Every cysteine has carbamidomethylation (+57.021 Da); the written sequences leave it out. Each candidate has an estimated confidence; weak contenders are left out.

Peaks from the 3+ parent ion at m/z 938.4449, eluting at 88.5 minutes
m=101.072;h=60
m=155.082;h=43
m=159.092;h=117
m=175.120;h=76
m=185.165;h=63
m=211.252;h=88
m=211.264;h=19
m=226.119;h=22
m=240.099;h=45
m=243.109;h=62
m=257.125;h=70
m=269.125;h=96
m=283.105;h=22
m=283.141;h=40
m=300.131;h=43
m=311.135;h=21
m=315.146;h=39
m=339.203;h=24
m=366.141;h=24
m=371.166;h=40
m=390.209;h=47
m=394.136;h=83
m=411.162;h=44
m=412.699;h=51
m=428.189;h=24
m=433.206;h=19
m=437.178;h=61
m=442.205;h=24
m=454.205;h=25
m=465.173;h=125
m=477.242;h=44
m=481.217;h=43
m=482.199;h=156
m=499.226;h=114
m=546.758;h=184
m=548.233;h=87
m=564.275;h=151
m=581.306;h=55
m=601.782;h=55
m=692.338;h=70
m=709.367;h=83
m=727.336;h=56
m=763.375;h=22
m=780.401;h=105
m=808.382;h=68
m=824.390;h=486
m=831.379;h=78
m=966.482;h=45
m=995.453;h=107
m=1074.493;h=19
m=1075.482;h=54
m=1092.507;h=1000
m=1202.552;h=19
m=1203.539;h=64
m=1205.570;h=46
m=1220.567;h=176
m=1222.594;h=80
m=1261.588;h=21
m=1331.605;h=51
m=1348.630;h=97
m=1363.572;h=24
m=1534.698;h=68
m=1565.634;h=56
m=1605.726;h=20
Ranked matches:
#1 GNQGAAPIQNQQAWQQPGNPYSSSQR as its M+1 isotope [strong, 85%]
Monoisotopic mass: 2811.3073 Da | Bonds covered: 15 of 25 | Protein match: Cysteine-rich tail protein 1 (CYSRT1, A8MQ03) | Position in protein: 71-96 | Precursor neutral mass: 2812.313 Da (M+1 peak)
Assigned peaks:
Q immonium	101.072
internal-PG	155.082
W immonium	159.092
y1+	175.120
internal-QP	226.119
internal-NQ	243.109
internal-QQ	257.125
internal-PGN	269.125
b3-NH3+	283.105
internal-QPG	283.141
b3+	300.131
internal-WQ	315.146
internal-PIQ	339.203
internal-QNQ	371.166
y3+	390.209
b5-NH3+	411.162
y7++	412.699
b5+	428.189
internal-NQQA	442.205
y4+	477.242
b6-H2O+	481.217
b6-NH3+	482.199
b6+	499.226
y10++	546.758
y5+	564.275
internal-PIQNQ	581.306
y11-H2O++	601.782
b8-NH3+	692.338
b8+	709.367
y6+	727.336
y7+	824.390
y9+	995.453
y10-H2O+	1074.493
y10-NH3+	1075.482
y10+	1092.507
y11-H2O+	1202.552
y11-NH3+	1203.539
y11+	1220.567
b13-NH3+	1261.588
y12-NH3+	1331.605
y12+	1348.630
y13+	1534.698

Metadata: The sample analysed here came from Homo sapiens. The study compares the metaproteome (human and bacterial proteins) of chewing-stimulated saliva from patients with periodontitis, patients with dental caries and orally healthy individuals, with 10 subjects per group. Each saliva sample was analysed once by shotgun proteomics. Conditions of this sample: material: stimulated saliva; extract: LysC and trypsin digest; method: nano-LC C18 reversed phase, Q Exactive HF, top12 DDA HCD. The enzyme used for digestion was trypsin. Frag. method: HCD.